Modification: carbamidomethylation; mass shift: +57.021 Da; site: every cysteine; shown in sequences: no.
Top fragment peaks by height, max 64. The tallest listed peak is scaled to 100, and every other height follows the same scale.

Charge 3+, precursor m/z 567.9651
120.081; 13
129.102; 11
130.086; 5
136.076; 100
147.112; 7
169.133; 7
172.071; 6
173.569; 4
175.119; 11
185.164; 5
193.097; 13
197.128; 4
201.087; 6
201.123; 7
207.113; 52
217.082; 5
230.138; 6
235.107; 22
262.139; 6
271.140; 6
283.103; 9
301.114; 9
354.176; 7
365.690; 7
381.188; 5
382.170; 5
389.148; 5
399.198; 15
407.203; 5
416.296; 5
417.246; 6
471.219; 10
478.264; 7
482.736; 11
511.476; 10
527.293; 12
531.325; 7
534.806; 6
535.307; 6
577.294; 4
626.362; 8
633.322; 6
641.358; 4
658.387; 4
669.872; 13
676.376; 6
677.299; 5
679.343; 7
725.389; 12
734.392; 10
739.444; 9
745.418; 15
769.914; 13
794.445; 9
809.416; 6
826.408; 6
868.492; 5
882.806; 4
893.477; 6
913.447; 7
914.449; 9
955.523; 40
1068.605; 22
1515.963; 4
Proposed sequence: YAEGNVISEIVKHDK [high, 99%]
Calculated monoisotopic mass: 1700.8733 Da
Precursor mass error: +0.1 ppm
Intensity explained: 65%
Bonds covered: 13 of 14
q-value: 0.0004
Measured neutral mass: 1700.873 Da
Peak assignments:
* 129.102 = y1-H2O
* 130.086 = y1-NH3
* 136.076 = imm(Y)
* 147.112 = y1
* 172.071 = internal GN
* 201.087 = internal AE
* 201.123 = internal IS
* 207.113 = a2
* 217.082 = internal SE
* 235.107 = b2
* 262.139 = y2
* 271.140 = internal GNV
* 283.103 = internal EGN-H2O
* 301.114 = internal EGN
* 381.188 = y3-H2O
* 382.170 = y3-NH3
* 399.198 = y3
* 478.264 = y8^2
* 527.293 = y4
* 534.806 = y9^2
* 535.307 = y9^2 M+1
* 626.362 = y5
* 641.358 = y11^2
* 669.872 = y12^2
* 725.389 = y13-H2O^2
* 734.392 = y13^2
* 739.444 = y6
* 769.914 = y14^2
* 868.492 = y7
* 955.523 = y8
* 1068.605 = y9

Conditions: enzyme=trypsin. Acquisition was done on Orbitrap Fusion.